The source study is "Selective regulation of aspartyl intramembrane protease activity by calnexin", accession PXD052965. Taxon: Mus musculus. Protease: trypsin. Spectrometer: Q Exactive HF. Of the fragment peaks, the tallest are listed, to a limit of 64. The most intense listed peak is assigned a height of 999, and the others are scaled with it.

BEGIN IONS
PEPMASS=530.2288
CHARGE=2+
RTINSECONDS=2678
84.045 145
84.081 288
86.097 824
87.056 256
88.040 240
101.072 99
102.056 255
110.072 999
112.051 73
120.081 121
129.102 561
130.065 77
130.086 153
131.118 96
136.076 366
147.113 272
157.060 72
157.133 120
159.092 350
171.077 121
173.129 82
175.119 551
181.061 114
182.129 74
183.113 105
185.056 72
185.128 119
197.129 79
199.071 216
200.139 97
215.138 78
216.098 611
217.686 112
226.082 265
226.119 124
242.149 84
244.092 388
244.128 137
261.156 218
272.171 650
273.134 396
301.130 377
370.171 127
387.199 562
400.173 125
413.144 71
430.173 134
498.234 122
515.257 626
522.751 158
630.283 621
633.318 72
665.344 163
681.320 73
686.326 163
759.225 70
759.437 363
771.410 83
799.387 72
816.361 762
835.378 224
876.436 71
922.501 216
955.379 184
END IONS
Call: NEWDQPDR
How sure: 0.99
Competing matches: none found
Theoretical neutral mass: 1058.4417 Da
Mass error: +1.2 ppm
Explained intensity: 41%
Backbone bonds with an ion: 5 of 7
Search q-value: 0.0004
Protein: Steroid 17-alpha-hydroxylase/17,20 lyase (Cyp17a1, P27786)
Location: 403-410
Order taken from the database: N1-E2, P6-D7
Explained peaks: y(6) at 816.361, y(4) at 515.257, y(5) at 630.283, a(2) at 216.098, y(3) at 387.199, y(1) at 175.119, b(2) at 244.092, immonium W at 159.092, b(2)-H2O at 226.082, a(1) at 87.056, immonium E at 102.056, immonium D at 88.040, immonium E-H2O at 84.045, b(3) at 430.173, y(3)-NH3 at 370.171, y(6)-NH3^2+ at 400.173, y(4)-NH3 at 498.234, immonium Q at 101.072, b(3)-NH3 at 413.144